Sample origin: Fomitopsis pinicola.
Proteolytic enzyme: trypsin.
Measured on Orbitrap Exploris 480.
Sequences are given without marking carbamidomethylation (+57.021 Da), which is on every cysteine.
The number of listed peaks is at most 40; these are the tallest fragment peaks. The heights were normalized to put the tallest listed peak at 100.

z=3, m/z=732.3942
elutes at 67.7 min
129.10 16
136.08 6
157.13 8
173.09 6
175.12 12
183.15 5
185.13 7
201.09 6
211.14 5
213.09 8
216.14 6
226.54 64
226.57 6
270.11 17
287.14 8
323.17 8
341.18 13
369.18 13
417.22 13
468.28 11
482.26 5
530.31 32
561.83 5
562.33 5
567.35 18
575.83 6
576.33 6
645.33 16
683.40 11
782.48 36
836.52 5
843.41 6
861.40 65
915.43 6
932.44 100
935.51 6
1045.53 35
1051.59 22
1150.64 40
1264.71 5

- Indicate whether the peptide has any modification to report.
  No reportable modification.

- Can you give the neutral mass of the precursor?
  Subtract 1.00728 from the m/z and multiply the result by 3: 2194.161 Da.

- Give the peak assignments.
  175.12 [y1 +R] | 417.22 [y3 +QN] | 530.31 [y4 +L] | 645.33 [y5 +D] | 323.17 [y5^2+] | 861.40 [y7 +ES] | 932.44 [y8 +A] | 1045.53 [y9 +I] | 216.14 [b2 +SK] | 683.40 [b7] | 782.48 [b8 +V] | 1051.59 [b11 +PDG] | 1150.64 [b12 +V] | 575.83 [b12^2+] | 843.41 [y7-18] | 915.43 [y8-17] | 157.13 [IA-28 internal] | 173.09 [AE-28 internal] | 183.15 [PL-28 internal] | 185.13 [IA internal] | 201.09 [AE internal] | 211.14 [PL internal] | 213.09 [PD internal] | 270.11 [PDG internal] | 369.18 [VPDG internal] | 468.28 [PLSGL internal] | 482.26 [PDGVI internal] | 567.35 [PLSGLV internal] | 576.33 [b12^2+ iso1]

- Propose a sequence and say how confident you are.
  SKPLSGLVPDGVIAESDLQNR
Probability: 99%

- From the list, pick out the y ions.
  y1, y3, y4, y5, y7, y8 and y9.

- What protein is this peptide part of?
  Uncharacterized protein (FOMPIDRAFT_1126211, S8FAD6, Fomitopsis schrenkii), residues 256 to 276.

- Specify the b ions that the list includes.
  b2, b7, b8, b11 and b12.